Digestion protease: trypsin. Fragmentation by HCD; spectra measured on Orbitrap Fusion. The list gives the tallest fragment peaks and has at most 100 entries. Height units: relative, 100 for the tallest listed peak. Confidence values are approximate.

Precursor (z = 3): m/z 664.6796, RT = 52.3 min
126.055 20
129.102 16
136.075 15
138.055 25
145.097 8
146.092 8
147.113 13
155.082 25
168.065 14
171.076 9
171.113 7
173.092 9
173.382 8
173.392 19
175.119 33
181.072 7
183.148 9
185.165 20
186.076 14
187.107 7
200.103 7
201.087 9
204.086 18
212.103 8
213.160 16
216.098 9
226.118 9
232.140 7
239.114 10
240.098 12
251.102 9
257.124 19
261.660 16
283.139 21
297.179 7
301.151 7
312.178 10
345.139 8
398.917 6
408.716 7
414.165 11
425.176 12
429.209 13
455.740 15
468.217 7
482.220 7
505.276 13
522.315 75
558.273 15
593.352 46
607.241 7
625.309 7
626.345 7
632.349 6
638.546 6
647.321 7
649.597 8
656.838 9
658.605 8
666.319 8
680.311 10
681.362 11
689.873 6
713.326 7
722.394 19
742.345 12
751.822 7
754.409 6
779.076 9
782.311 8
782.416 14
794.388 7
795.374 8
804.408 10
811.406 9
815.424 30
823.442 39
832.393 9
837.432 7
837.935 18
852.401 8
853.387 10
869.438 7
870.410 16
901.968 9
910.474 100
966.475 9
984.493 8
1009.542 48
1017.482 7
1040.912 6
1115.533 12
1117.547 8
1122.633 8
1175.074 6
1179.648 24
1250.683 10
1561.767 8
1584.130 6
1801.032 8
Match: ATQQGQQAGIVSTEAPIHR (prob. 0.99)
Mods: none
Calculated mass: 1991.0185 Da
Precursor mass error: -0.7 ppm
Bonds covered: 15 of 18
Observed mass: 1991.017 Da
Residues whose order the peaks leave open: A1-T2, G5-Q6, P16-I17
Labelled peaks: 145.097 = a2, 155.082 = b2-H2O, 171.113 = internal-GI, 173.092 = b2, 175.119 = y1, 185.165 = internal-IV-CO, 187.107 = internal-VS, 200.103 = internal-QA, 201.087 = internal-EA, 213.160 = internal-IV, 257.124 = internal-QQ, 261.660 = y4²⁺, 283.139 = b3-H2O, 297.179 = y5²⁺, 301.151 = b3, 312.178 = y2, 429.209 = b4, 455.740 = y8²⁺, 468.217 = b5-H2O, 505.276 = y9²⁺, 522.315 = y4, 593.352 = y5, 681.362 = y13-NH3²⁺, 689.873 = y13²⁺, 722.394 = y6, 742.345 = b7, 782.416 = y15²⁺, 795.374 = b8-H2O, 823.442 = y7, 837.432 = y16-H2O²⁺, 837.935 = y16-NH3²⁺, 852.401 = b9-H2O, 853.387 = b9-NH3, 870.410 = b9, 901.968 = y17-NH3²⁺, 910.474 = y8, 1009.542 = y9, 1122.633 = y10, 1179.648 = y11, 1250.683 = y12